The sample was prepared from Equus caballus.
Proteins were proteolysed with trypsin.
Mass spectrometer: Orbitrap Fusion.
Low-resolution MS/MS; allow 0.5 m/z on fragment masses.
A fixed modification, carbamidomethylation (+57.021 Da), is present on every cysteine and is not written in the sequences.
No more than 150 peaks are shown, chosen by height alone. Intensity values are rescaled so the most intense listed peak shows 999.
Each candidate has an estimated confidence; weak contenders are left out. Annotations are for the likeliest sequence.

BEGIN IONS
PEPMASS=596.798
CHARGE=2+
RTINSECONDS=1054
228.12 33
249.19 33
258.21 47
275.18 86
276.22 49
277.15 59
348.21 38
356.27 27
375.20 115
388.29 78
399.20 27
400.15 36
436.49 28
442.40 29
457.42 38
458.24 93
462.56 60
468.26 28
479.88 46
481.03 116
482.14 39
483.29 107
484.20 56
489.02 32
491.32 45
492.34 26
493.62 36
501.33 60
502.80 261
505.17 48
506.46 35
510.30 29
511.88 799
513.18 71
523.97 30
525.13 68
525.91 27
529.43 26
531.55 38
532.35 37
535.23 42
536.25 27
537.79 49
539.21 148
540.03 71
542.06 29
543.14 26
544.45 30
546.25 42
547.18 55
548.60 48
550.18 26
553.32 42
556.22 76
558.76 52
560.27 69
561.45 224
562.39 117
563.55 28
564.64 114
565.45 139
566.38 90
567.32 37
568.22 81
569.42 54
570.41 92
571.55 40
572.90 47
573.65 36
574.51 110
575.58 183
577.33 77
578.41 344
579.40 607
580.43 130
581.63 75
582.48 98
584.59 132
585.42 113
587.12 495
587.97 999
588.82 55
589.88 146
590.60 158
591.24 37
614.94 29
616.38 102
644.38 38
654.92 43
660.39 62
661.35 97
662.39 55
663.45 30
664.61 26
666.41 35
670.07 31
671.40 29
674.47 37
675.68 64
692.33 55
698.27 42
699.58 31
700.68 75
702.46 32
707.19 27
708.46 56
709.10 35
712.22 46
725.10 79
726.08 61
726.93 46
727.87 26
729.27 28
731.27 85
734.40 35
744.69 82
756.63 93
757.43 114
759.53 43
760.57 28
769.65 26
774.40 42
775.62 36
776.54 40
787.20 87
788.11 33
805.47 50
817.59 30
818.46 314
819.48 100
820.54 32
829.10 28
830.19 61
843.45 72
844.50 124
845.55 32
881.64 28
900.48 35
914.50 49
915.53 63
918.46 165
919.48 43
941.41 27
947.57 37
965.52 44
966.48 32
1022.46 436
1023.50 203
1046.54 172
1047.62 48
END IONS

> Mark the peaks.
275.18 y2
388.29 y3
501.33 y4
616.38 y5
818.46 y7
965.52 y8
1022.46 y9
511.88 y9(2+)
561.45 y10(2+)
228.12 b3
375.20 b4
577.33 b6
692.33 b7
918.46 b9
1046.54 b10
258.21 y2-NH3
900.48 b9-H2O
483.29 y8(2+) or y4-H2O
587.97 precursor-H2O(2+)
819.48 y7 13C
919.48 b9 13C
966.48 y8 13C
1023.50 y9 13C
1047.62 b10 13C

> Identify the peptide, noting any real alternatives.
  AVGM(+15.99)SDDLIQK (confidence 0.99)